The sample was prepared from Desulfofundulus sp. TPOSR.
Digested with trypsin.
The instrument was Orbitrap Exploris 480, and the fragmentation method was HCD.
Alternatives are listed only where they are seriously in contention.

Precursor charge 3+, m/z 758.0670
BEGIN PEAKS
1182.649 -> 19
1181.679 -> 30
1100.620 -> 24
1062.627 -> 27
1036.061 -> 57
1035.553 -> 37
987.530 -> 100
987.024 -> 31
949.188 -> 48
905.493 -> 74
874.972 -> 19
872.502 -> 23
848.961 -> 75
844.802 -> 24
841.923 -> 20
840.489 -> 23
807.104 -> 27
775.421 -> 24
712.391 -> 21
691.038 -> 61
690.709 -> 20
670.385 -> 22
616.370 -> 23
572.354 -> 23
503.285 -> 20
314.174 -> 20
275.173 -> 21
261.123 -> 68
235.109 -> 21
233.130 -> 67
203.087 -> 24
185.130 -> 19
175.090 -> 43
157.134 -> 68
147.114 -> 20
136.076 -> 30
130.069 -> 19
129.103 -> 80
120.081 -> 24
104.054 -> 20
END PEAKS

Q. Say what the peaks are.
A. 147.11 -> y1, 275.17 -> y2, 503.29 -> y4, 616.37 -> y5, 1062.63 -> y9, 775.42 -> y13²⁺, 848.96 -> y14²⁺, 905.49 -> y15²⁺, 987.02 -> y16²⁺, 1035.55 -> y17²⁺, 690.71 -> y17³⁺, 203.09 -> b2, 129.10 -> y1-H2O, 175.09 -> a2, 104.05 -> imm M, 120.08 -> imm F, 136.08 -> imm Y, 1036.06 -> y17²⁺+i

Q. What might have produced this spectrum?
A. MAPYIFTDRN(+0.98)GIYIIDLQK, 95%